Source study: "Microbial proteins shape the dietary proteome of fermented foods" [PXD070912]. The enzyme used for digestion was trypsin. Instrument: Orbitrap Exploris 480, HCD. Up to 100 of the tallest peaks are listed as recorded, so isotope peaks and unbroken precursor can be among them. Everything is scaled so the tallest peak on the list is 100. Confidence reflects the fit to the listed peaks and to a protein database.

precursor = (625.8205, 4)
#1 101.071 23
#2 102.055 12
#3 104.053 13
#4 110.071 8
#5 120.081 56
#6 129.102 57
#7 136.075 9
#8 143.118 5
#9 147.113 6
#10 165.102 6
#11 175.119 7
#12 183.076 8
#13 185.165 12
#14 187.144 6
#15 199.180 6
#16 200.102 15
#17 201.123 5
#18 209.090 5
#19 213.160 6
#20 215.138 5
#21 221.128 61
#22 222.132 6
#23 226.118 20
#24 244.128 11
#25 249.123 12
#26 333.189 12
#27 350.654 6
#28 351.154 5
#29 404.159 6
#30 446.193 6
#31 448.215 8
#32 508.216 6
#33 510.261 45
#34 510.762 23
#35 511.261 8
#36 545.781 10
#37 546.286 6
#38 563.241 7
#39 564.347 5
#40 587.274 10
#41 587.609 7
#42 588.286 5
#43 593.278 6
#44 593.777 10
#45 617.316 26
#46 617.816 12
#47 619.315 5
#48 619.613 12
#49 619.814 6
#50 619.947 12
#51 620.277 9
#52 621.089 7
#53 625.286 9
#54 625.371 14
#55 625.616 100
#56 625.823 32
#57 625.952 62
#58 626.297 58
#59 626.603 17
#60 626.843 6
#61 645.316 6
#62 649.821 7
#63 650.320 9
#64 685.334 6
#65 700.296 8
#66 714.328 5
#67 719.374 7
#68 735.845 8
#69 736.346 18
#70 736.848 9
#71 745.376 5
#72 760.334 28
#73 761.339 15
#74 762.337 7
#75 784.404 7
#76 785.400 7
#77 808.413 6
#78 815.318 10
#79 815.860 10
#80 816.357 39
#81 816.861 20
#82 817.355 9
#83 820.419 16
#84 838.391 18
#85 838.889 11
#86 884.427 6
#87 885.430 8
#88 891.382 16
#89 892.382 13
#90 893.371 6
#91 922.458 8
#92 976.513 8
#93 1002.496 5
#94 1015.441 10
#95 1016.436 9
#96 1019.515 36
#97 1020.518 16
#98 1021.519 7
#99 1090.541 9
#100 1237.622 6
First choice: TFQSTADKGLTIFAPNDEAFKAK - strong
Calculated monoisotopic mass: 2499.2646 Da | Mass error: -4.7 ppm | Order taken from the database: T1-F2, Q3-I12, D17-E18, A19-A22
Interpreted peaks: Q immonium (101.071) | E immonium (102.055) | F immonium (120.081) | y1-18 (129.102) | y1 (147.113) | y2-17 (201.123) | a2 (221.128) | a2 M+1 (222.132) | b2 (249.123) | y9^2 (510.261) | y9^2 M+1 (510.762) | y9^2 M+2 (511.261) | y10^2 (545.781) | y10^2 M+1 (546.286) | y5 (564.347) | y11^2 (619.315) | y11^2 M+1 (619.814) | prec^4 (625.823) | y7 (808.413) | y8 (922.458) | y9-17 (1002.496) | y9 (1019.515) | y9 M+1 (1020.518) | y9 M+2 (1021.519) | y10 (1090.541) | y11 (1237.622)